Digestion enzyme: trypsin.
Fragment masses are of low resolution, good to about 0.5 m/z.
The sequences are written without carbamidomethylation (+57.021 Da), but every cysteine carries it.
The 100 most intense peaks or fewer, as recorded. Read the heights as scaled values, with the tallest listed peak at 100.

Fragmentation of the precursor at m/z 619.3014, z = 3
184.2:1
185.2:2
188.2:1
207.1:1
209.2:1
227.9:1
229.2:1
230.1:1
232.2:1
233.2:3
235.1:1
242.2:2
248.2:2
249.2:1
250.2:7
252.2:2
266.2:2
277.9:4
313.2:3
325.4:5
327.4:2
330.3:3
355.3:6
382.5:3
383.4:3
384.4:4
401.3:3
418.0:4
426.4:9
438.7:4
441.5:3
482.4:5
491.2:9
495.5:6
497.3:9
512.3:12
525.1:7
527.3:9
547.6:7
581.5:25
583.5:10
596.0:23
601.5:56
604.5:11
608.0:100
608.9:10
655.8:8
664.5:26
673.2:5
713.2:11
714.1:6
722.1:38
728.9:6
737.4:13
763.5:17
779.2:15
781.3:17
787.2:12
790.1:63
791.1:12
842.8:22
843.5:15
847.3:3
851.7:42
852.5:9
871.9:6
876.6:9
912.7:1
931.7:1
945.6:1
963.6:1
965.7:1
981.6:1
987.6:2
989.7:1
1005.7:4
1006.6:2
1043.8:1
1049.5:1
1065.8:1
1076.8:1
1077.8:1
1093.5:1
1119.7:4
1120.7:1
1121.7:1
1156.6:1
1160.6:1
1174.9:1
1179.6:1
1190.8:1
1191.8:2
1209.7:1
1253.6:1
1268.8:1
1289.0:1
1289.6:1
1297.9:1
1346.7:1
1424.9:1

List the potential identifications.
NYK[Label:13C(6)15N(2)]DHANELNHEVEK[Label:13C(6)15N(2)]
Confidence: 0.99
Next best: none close

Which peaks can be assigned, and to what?
250.2 -> a2, 266.2 -> y2-H2O, 325.4 -> y5^2+, 382.5 -> y6^2+, 383.4 -> y3, 426.4 -> b7^2+, 438.7 -> y7^2+, 491.2 -> b8^2+, 512.3 -> y4, 527.3 -> y13^3+, 547.6 -> b9^2+, 581.5 -> y14^3+, 596.0 -> y10^2+, 604.5 -> b10^2+, 673.2 -> b11^2+, 722.1 -> y12^2+, 737.4 -> b6 or b12^2+, 763.5 -> y6, 781.3 -> y13-H2O^2+ or y13-NH3^2+, 787.2 -> b13^2+, 790.1 -> y13^2+, 851.7 -> b14^2+, 876.6 -> y7, 1005.7 -> y8, 1006.6 -> y8 iso1, 1119.7 -> y9, 1120.7 -> y9 iso1

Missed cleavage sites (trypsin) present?
None were missed.

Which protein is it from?
Uncharacterized protein SAV0968 (SAV0968, Q99VC2), residues 101 to 115.

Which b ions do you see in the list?
b7, b8, b9, b10, b11, b13 and b14.